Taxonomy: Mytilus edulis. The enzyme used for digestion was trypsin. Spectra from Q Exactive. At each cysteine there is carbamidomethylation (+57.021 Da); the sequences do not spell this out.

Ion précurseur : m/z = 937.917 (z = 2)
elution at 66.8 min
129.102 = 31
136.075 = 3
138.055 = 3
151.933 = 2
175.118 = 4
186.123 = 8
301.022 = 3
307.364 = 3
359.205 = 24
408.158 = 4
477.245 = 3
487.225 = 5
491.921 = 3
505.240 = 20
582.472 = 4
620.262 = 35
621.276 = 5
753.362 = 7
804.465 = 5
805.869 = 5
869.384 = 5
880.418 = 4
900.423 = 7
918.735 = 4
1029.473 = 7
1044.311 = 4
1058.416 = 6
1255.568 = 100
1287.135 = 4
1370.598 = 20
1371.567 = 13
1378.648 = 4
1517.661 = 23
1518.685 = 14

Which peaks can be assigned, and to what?
175.118 is y1, 359.205 is y3, 753.362 is y6, 900.423 is y7, 1029.473 is y8, 1255.568 is y10, 1370.598 is y11, 1517.661 is y12, 505.240 is b5, 620.262 is b6, 487.225 is b5-H2O, 477.245 is a5, 186.123 is internal-GK

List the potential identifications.
DGGKFDPEEFEQHPSR - 99%

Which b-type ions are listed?
b5 and b6.